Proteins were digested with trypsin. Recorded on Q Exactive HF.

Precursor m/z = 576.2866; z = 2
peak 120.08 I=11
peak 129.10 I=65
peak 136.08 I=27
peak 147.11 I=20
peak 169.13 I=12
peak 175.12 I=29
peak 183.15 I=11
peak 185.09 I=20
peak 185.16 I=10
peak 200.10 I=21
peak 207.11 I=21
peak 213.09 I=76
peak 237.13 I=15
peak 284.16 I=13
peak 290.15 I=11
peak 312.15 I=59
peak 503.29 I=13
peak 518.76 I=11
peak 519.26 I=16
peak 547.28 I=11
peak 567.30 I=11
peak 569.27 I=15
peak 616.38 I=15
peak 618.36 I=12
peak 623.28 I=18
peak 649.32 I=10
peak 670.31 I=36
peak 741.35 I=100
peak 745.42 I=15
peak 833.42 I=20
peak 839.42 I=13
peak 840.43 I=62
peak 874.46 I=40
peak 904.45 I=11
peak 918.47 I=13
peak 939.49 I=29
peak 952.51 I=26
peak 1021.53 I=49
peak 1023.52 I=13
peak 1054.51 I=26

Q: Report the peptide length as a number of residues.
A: Residues: 11.

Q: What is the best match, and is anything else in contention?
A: PDVVATSGSYR
Estimated probability: 99%

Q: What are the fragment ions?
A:
136.08  imm(Y)
175.12  y1
185.09  a2
213.09  b2
284.16  a3
312.15  b3
518.76  y10-H2O(2+)
569.27  y5
670.31  y6
741.35  y7
840.43  y8
939.49  y9
1054.51  y10

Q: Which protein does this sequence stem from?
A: Cell wall hydrolase (NAB2_3456, A0AAW3RB42, Lactiplantibacillus plantarum), residues 563 to 573 (shared; other genes: 3).

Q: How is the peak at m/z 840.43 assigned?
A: The annotation at m/z 840.43 is y8, which stands for the last 8 residues (VATSGSYR), charge 1+.

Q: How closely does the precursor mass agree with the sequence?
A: The expected m/z is 576.2882, making the error -2.8 ppm.

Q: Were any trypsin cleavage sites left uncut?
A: Zero missed sites.